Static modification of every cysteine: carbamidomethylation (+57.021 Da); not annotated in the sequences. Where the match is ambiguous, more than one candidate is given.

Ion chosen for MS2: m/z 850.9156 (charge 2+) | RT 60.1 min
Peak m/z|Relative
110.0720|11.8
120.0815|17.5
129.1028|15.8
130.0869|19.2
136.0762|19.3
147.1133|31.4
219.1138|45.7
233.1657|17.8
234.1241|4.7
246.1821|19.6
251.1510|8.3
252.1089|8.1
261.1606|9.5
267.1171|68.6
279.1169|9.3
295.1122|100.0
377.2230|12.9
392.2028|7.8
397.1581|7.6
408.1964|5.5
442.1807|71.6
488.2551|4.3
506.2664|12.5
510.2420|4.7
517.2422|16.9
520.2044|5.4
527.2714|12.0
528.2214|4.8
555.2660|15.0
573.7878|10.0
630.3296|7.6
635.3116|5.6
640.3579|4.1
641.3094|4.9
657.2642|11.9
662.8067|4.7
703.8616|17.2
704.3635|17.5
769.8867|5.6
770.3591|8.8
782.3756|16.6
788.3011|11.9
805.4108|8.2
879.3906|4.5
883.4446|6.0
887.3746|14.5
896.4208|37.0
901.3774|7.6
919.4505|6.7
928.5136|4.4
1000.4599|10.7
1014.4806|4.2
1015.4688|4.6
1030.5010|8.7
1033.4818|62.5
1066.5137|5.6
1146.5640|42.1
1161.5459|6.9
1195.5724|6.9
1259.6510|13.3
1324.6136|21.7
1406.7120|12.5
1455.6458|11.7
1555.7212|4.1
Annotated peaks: 110.0720 is imm(H); 120.0815 is imm(F); 129.1028 is y_1-H2O; 130.0869 is y_1-NH3; 136.0762 is imm(Y); 147.1133 is y_1; 233.1657 is internal FI-CO; 246.1821 is y_2; 251.1510 is internal LH; 252.1089 is internal HN; 261.1606 is internal FI; 267.1171 is a_2; 279.1169 is internal MF; 295.1122 is b_2; 377.2230 is y_3; 392.2028 is internal MFI; 442.1807 is b_3; 488.2551 is y_4-H2O; 506.2664 is y_4; 517.2422 is y_8++; 520.2044 is internal NFEE; 527.2714 is a_4; 528.2214 is internal HNFE; 555.2660 is b_4; 573.7878 is y_9++; 630.3296 is y_10++; 635.3116 is y_5; 662.8067 is b_10++; 703.8616 is y_11++; 704.3635 is y_11++ iso1; 782.3756 is y_6; 805.4108 is b_6; 879.3906 is y_7-NH3; 896.4208 is y_7; 919.4505 is b_7; 1015.4688 is y_8-H2O; 1033.4818 is y_8; 1066.5137 is b_8; 1146.5640 is y_9; 1195.5724 is b_9; 1259.6510 is y_10; 1324.6136 is b_10; 1406.7120 is y_11; 1455.6458 is b_11
Sequence: YMFILHNFEEMVK
Conf.: 0.99
PTMs: none
Chemical formula: C80H117N17O20S2
Bonds covered: 11 of 12
Protein match: Kelch-like protein 10 (KLHL10, Q6JEL2)
Protein's organism: Homo sapiens
Precursor neutral mass: 1699.817 Da

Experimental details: Sample species: Homo sapiens. The data were collected using HCD fragmentation.